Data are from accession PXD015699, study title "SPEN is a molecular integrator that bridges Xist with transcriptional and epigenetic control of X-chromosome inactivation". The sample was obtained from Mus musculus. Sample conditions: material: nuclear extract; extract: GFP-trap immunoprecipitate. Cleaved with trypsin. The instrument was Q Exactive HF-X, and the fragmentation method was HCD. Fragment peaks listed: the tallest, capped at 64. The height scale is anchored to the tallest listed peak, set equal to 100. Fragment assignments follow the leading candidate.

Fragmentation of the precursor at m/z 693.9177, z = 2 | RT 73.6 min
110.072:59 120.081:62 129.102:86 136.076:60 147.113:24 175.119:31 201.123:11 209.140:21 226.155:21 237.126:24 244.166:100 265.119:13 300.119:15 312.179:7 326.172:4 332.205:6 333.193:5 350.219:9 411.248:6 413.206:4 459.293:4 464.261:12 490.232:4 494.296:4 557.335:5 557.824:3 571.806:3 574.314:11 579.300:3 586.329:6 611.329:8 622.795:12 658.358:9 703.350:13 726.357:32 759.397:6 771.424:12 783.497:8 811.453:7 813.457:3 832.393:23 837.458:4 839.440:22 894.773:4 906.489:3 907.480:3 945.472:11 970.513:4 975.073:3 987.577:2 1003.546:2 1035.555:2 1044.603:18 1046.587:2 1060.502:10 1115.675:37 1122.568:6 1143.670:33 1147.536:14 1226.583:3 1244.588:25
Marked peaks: 147.11 y1; 244.17 y2; 783.50 b7; 987.58 b9; 494.30 b9++; 1044.60 b10; 1143.67 b11; 129.10 y1-H2O; 226.16 y2-H2O; 1115.68 a11; 120.08 imm. F
Best hit: RGVLLMLFGGVPK (confidence 90%)
PTMs: none; Calculated mass: 1385.8217 Da; Mass error: -0.6 ppm; Share of listed intensity explained: 41%; Bonds covered: 5 of 12; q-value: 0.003; Precursor neutral mass: 1385.821 Da; Residues the ladder does not order: R1-L7, F8-G9